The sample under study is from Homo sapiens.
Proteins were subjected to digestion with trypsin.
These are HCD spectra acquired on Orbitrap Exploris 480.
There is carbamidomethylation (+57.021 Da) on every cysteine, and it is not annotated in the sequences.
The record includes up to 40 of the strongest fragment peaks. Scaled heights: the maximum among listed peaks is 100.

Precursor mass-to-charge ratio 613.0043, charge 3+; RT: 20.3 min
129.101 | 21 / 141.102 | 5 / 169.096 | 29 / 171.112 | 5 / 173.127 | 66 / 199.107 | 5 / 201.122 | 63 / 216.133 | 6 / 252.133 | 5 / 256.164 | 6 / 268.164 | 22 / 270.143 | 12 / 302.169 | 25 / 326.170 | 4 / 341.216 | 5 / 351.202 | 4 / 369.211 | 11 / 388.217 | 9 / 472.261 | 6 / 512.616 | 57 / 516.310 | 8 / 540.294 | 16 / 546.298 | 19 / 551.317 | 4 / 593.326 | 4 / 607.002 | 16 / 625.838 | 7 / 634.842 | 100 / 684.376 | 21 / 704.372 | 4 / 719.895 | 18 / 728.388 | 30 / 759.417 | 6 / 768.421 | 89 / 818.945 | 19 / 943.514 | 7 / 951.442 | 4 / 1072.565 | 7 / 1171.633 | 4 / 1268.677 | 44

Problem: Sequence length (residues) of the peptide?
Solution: It has 18 residues.

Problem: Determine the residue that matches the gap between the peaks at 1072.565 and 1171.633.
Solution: The interval measures 99.068 and matches valine (V), residue mass 99.068.

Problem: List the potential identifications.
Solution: SLTPAVPVESKPDKPSGK (0.99)

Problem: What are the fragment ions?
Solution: y1-H2O = 129.101, internal-PA-CO = 141.102, internal-PA = 169.096, internal-AV = 171.112, a2 = 173.127, internal-TP = 199.107, b2 = 201.122, internal-SK = 216.133, internal-TPA-H2O = 252.133, internal-PAV = 268.164, internal-TPA = 270.143, b3 = 302.169, internal-PVE = 326.170, internal-TPAV = 369.211, y4 = 388.217, y9(2+) = 472.261, y15(3+) = 512.616, y5 = 516.310, y16(3+) = 546.298, b6-H2O = 551.317, internal-PAVPVE = 593.326, p-H2O(3+) = 607.002, y12-H2O(2+) = 625.838, y12(2+) = 634.842, y13(2+) = 684.376, y14(2+) = 719.895, y7 = 728.388, y15-H2O(2+) = 759.417, y15(2+) = 768.421, y16(2+) = 818.945, y9 = 943.514, y10 = 1072.565, y11 = 1171.633, y12 = 1268.677